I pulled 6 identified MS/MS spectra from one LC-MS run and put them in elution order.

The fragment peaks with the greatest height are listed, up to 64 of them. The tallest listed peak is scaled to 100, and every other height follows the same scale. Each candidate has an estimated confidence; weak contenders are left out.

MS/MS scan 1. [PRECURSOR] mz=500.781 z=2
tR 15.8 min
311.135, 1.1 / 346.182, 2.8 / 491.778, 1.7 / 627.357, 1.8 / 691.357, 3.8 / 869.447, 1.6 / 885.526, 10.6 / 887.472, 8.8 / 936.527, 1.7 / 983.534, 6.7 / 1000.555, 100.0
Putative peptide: DRKRPSEL
Conf.: 90%
Fragment ions: [(885.526, "y(7)"), (869.447, "b(7)"), (491.778, "precursor-H2O^2"), (1000.555, "precursor")]

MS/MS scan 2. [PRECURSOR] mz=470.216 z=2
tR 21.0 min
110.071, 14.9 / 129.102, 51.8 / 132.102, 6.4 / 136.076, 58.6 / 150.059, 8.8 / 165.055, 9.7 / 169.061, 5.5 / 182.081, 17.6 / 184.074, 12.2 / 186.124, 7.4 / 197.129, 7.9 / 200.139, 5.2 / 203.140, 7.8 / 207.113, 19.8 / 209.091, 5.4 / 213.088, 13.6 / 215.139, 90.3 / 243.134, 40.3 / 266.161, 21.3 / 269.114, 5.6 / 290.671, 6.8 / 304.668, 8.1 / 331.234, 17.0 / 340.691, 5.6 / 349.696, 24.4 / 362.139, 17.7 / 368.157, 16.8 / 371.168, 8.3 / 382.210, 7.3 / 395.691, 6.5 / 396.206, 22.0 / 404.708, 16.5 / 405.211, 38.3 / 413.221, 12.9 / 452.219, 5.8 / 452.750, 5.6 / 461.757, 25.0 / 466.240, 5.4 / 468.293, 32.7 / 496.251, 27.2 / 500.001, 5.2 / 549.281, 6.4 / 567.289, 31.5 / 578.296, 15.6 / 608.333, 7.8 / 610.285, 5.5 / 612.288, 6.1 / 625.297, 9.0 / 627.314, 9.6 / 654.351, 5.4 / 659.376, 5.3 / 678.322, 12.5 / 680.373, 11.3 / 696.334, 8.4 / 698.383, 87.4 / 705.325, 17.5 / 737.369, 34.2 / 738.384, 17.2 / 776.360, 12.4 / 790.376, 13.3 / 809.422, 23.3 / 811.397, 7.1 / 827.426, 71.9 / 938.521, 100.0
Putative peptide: YAKSQPDM
Conf.: 90%
Fragment ions: [(150.059, "y(1)"), (362.139, "y(3)"), (705.325, "y(6)"), (776.360, "y(7)"), (578.296, "b(5)"), (790.376, "b(7)"), (395.691, "b(7)^2"), (207.113, "a(2)"), (136.076, "imm Y")]

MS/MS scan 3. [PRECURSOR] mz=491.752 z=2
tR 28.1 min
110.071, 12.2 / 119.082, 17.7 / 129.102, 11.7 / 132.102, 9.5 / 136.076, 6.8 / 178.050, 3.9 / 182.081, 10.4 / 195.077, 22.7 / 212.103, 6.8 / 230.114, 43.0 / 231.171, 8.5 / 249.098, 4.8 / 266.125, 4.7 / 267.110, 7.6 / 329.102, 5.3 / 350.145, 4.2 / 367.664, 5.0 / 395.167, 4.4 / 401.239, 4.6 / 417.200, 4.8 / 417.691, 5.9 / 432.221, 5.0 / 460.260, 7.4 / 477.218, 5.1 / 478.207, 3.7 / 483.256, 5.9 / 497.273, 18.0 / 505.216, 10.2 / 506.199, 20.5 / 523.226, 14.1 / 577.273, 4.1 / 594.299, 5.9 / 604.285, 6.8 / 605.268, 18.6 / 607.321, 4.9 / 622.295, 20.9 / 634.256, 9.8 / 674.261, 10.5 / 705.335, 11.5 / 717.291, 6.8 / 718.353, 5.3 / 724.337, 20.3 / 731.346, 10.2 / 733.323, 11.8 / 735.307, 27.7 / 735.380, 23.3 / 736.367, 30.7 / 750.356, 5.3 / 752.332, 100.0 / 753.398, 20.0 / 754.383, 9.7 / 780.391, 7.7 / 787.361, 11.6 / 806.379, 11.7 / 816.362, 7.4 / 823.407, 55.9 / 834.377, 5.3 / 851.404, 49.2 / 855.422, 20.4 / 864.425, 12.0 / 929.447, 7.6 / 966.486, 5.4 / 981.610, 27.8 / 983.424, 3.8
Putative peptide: TQQQHEVL
Conf.: 99%
Fragment ions: [(132.102, "y(1)"), (231.171, "y(2)"), (497.273, "y(4)"), (230.114, "b(2)"), (752.332, "b(6)"), (851.404, "b(7)"), (607.321, "y(5)-H2O"), (735.380, "y(6)-H2O"), (736.367, "y(6)-NH3"), (864.425, "y(7)-NH3"), (432.221, "y(7)-H2O^2"), (212.103, "b(2)-H2O"), (735.307, "b(6)-NH3"), (367.664, "b(6)-H2O^2"), (834.377, "b(7)-NH3"), (417.200, "b(7)-H2O^2"), (417.691, "b(7)-NH3^2"), (724.337, "a(6)"), (823.407, "a(7)"), (249.098, "HE-H2O internal"), (266.125, "QH internal"), (267.110, "HE internal"), (395.167, "QHE internal"), (523.226, "QQHE internal"), (110.071, "imm H")]

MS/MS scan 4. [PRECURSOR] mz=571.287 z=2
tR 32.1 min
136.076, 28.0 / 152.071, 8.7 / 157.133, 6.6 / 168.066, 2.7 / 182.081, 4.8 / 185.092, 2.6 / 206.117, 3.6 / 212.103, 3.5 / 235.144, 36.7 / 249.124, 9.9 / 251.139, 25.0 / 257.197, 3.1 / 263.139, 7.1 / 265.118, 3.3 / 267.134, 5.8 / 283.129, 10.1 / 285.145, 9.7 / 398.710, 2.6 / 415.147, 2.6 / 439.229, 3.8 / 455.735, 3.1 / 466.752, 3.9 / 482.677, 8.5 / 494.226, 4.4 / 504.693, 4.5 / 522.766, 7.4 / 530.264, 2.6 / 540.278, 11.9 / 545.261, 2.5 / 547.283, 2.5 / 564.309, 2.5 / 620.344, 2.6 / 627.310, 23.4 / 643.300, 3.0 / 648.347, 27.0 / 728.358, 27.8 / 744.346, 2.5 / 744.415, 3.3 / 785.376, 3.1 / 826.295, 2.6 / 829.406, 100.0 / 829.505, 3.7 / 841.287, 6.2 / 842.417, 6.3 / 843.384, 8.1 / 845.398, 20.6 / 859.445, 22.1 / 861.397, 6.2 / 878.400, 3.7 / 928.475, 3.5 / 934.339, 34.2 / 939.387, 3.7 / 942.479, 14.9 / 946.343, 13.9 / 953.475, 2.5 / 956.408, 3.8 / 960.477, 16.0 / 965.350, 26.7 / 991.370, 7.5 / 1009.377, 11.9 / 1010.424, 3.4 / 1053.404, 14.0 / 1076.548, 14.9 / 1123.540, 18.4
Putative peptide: RKFSEPNTY
Conf.: 90%
Fragment ions: [(182.081, "y(1)"), (283.129, "y(2)"), (494.226, "y(4)"), (648.347, "b(5)"), (859.445, "b(7)"), (265.118, "y(2)-H2O"), (842.417, "b(7)-NH3"), (942.479, "b(8)-H2O"), (136.076, "imm Y")]

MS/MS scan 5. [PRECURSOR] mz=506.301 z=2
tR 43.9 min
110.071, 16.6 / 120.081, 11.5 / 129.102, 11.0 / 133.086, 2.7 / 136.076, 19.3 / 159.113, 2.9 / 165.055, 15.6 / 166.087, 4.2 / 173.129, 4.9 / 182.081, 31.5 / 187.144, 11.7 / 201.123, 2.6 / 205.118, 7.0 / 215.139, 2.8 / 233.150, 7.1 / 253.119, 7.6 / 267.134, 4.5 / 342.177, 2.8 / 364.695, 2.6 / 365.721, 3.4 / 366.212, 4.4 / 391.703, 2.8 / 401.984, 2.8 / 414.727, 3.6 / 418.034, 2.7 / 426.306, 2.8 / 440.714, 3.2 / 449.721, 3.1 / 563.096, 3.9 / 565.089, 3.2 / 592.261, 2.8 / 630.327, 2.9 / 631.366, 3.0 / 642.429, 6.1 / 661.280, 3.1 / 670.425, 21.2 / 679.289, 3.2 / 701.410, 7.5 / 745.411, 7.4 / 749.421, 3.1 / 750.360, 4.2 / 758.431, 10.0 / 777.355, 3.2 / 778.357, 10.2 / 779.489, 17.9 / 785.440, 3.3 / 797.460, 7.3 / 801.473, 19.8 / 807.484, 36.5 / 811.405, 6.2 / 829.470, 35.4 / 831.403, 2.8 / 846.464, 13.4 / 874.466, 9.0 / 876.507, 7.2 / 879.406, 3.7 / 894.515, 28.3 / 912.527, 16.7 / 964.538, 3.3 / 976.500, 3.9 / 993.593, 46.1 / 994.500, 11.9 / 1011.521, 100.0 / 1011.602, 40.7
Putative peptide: TLLRSVHSV
Conf.: 95%
Fragment ions: [(205.118, "y(2)"), (342.177, "y(3)"), (797.460, "y(7)"), (215.139, "b(2)"), (670.425, "b(6)"), (807.484, "b(7)"), (894.515, "b(8)"), (876.507, "b(8)-H2O"), (187.144, "a(2)"), (642.429, "a(6)"), (779.489, "a(7)"), (110.071, "imm H")]
Further peaks fit a co-eluting peptide: AKRTPFGAY [z=2] - y(1) 182.081, y(2) 253.119, b(6) 701.410, b(7) 758.431, y(7) 811.405, b(8) 829.470

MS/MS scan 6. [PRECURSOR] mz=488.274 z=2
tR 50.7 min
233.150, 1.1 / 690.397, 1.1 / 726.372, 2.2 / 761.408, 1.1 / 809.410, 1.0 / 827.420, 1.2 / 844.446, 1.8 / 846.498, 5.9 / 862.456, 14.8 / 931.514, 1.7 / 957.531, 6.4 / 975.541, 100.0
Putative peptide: ERLRGMTL
Conf.: 90%
Fragment ions: [(233.150, "y(2)"), (690.397, "y(6)"), (846.498, "y(7)"), (844.446, "b(7)"), (726.372, "b(6)-NH3"), (827.420, "b(7)-NH3"), (975.541, "precursor")]

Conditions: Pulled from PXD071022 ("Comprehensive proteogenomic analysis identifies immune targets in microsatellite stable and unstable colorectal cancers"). The sample was obtained from Homo sapiens. Sample details: material: primary tumor tissue (colon); clinical group: colorectal adenocarcinoma; extract: HLA class I peptides (W6/32 immunoprecipitation). Sample preparation did not include digestion with a protease. Spectra were acquired on Orbitrap Ascend.